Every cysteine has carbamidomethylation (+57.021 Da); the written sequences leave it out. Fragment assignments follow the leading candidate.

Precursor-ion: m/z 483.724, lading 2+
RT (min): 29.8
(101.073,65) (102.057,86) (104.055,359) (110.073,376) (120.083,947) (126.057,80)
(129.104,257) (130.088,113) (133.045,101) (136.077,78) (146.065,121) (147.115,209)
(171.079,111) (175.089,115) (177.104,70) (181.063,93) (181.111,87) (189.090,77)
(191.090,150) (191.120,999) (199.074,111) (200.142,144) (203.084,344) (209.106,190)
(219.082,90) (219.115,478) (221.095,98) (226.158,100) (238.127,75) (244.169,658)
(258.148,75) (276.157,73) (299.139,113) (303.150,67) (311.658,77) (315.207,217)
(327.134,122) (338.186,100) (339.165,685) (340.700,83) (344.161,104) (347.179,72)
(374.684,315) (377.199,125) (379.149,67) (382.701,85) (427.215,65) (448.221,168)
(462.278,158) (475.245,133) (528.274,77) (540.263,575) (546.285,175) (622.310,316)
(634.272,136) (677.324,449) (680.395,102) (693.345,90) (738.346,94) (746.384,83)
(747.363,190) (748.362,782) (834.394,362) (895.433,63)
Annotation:
ion	m/z
a1	102.057
immonium F	120.083
y1-H2O	129.104
y1-NH3	130.088
immonium C(cam)	133.045
y1	147.115
a2	189.090
b2-H2O	199.074
y2-H2O	226.158
y2	244.169
y5 2+	311.658
y3	315.207
b4-H2O	327.134
y6 2+	347.179
internal-ACF	379.149
y4	462.278
y5	622.310
y6	693.345
Plausible peptides:
1. ESGACFAPK	fairly high
Modifications: only the fixed ones; Formula: C41H63N11O14S; Explained intensity: 29%; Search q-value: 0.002; Source protein: Fructose-1,6-bisphosphatase class 3 (fbp, A0AAW8R9Z4); Protein positions: 281-289; Stretches of unproven order: E1-G3

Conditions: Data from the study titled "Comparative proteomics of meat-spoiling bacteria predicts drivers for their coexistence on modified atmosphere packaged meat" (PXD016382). Recorded for this sample: material: bacterial cells; medium: meat simulation medium; time: exponential growth phase. Digestion was done with trypsin. MS instrument: Q Exactive HF-X | fragmentation: HCD.